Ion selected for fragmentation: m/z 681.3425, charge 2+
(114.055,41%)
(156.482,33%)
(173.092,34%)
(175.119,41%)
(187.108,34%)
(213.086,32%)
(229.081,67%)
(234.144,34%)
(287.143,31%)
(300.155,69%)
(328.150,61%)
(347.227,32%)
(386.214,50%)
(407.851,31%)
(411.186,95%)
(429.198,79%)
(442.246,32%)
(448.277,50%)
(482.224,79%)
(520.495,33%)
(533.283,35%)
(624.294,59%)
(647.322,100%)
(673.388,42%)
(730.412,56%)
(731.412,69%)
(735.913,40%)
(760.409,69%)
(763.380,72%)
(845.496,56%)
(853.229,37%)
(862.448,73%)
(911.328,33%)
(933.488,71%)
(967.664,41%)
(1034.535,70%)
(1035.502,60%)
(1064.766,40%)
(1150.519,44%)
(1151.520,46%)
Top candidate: [Acetyl]-ADVTAVDEATLSK, probability 0.99
Mods: acetylation on the N-terminus | Chemical formula: C57H96N14O24 | Calculated monoisotopic mass: 1360.6722 Da | Error: -1.3 ppm | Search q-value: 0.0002 | Neutral mass: 1360.670 Da | Residues the ladder does not order: D7-A9, S12-K13
Ions assigned: b4-H2O at 411.19, b4 at 429.20, b5-H2O at 482.22, y8 at 862.45, y7 at 763.38, y9 at 933.49, y10 at 1034.54, a3 at 300.16, b2 at 229.08, b3 at 328.15, y4 at 448.28, b1 at 114.06, internal TA at 173.09, y2 at 234.14, y3 at 347.23

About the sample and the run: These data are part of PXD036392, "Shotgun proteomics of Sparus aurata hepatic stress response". Sample origin: Sparus aurata. Sample conditions: material: liver; trial: hypoxia; time: 48 h. Enzymatic digestion was performed using trypsin. Data acquired on Q Exactive.